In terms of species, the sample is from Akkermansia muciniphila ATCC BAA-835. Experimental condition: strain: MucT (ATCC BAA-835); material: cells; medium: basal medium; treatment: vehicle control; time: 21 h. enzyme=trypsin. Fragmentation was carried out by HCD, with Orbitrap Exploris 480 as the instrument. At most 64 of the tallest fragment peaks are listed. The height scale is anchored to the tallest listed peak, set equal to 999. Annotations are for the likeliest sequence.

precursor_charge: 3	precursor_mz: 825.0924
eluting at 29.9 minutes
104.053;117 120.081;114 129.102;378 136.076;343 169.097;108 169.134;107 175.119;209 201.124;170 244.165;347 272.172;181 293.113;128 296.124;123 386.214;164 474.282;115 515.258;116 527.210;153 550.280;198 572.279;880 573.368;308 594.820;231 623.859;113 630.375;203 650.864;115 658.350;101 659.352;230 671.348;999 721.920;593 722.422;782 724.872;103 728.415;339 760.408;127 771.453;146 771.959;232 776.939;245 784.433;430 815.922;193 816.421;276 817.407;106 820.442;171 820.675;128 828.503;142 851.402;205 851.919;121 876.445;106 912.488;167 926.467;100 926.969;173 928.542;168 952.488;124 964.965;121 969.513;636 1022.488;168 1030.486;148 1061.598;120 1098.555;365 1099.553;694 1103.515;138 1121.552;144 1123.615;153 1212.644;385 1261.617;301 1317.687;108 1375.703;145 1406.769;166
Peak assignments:
175.119: y1
272.172: y2
386.214: y3
515.258: y4
572.279: y5
671.348: y6
784.433: y7
912.488: y8
969.513: y9
1098.555: y10
1261.617: y11
474.282: b4
630.375: b6
1099.553: b10
550.280: b10^2+
1212.644: b11
1375.703: b12
952.488: y9-NH3
1121.552: y20-H2O^2+
293.113: YE internal
120.081: immonium F
136.076: immonium Y
Putative peptide: GRLFVGPQEDIYEGQIVGENPR - 0.99
PTMs: none
Molecular formula: C109H169N31O35
Intensity explained: 46%
Backbone bonds with an ion: 14 of 21
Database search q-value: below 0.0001
Source protein: Large ribosomal subunit assembly factor BipA (bipA, B2UQ24)
Taxon: Akkermansia muciniphila
Residues the ladder does not order: G1-F4, V5-G6, P7-D10